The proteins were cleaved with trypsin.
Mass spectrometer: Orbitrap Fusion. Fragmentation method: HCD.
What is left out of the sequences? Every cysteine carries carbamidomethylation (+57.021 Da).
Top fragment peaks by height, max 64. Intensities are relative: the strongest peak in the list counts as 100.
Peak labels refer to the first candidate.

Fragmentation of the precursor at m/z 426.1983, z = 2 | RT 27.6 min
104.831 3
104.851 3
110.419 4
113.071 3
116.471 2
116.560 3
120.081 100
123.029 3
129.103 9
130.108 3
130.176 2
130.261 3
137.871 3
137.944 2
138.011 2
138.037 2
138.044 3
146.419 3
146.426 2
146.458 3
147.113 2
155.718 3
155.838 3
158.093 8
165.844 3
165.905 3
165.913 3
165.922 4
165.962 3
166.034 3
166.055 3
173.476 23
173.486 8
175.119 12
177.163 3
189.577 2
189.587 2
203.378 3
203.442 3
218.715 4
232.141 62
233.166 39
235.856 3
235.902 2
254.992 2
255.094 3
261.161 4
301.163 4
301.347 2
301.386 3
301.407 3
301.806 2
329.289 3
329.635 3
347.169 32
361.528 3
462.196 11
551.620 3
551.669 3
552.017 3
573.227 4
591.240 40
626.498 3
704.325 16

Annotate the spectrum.
175.119 = y1 +R, 232.141 = y2 +G, 347.169 = y3 +N(deam), 462.196 = y4 +D, 591.240 = y5 +E, 704.325 = y6 +L, 261.161 = b2 +FL, 158.093 = y1-NH3, 573.227 = y5-H2O, 233.166 = a2, 120.081 = F immonium

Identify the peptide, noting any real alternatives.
{"FLEDN(deam)GR": "99%"}